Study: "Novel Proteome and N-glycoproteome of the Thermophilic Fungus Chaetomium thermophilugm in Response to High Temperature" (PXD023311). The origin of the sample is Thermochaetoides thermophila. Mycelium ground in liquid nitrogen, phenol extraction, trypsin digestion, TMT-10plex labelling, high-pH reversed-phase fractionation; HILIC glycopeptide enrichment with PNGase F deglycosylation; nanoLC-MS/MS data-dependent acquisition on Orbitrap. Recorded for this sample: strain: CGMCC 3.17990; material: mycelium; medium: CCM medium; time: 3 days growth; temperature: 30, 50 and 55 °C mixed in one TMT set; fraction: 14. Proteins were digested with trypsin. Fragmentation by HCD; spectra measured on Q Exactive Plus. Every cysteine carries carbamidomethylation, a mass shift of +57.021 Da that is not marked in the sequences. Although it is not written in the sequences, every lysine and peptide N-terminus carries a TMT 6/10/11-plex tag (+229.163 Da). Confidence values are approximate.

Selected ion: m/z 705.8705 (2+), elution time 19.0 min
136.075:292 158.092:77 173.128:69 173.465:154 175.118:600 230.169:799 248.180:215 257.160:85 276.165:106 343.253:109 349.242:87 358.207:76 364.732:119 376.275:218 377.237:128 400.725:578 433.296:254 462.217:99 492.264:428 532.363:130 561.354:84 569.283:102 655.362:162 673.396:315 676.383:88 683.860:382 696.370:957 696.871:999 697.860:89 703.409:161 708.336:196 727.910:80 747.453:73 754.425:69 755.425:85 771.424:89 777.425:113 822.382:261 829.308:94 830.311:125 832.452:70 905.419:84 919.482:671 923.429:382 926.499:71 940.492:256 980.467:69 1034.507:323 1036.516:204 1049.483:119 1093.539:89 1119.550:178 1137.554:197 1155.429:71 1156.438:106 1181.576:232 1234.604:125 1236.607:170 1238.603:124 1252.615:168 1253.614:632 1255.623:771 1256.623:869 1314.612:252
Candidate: FDSENTLTVR, very strong
Formula: C58[13C]4H100N15[15N]O21; Precursor error: -6.3 ppm; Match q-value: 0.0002; Protein match: Peptidase M20 dimerisation domain-containing protein (CTHT_0041640, G0SAB1); Neutral mass: 1409.726 Da
Interpreted peaks:
136.075 292 unassigned
158.092 77 y1-NH3
173.128 69 unassigned
173.465 154 unassigned
175.118 600 y1
230.169 799 tag ion
248.180 215 unassigned
257.160 85 y2-NH3
276.165 106 unassigned
343.253 109 unassigned
349.242 87 a1
358.207 76 y3-NH3
364.732 119 unassigned
376.275 218 unassigned
377.237 128 b1
400.725 578 unassigned
433.296 254 unassigned
462.217 99 unassigned
492.264 428 b2
532.363 130 unassigned
561.354 84 unassigned
569.283 102 unassigned
655.362 162 unassigned
673.396 315 unassigned
676.383 88 unassigned
683.860 382 unassigned
696.370 957 unassigned
696.871 999 parent-H2O++
697.860 89 unassigned
703.409 161 y6
708.336 196 b4
727.910 80 unassigned
747.453 73 unassigned
754.425 69 unassigned
755.425 85 unassigned
771.424 89 unassigned
777.425 113 unassigned
822.382 261 b5
829.308 94 unassigned
830.311 125 unassigned
832.452 70 y7
905.419 84 b6-H2O
919.482 671 y8
923.429 382 b6
926.499 71 unassigned
940.492 256 unassigned
980.467 69 unassigned
1034.507 323 y9
1036.516 204 b7
1049.483 119 unassigned
1093.539 89 unassigned
1119.550 178 b8-H2O
1137.554 197 b8
1155.429 71 unassigned
1156.438 106 unassigned
1181.576 232 unassigned
1234.604 125 unassigned
1236.607 170 unassigned
1238.603 124 unassigned
1252.615 168 unassigned
1253.614 632 unassigned
1255.623 771 unassigned
1256.623 869 unassigned
1314.612 252 unassigned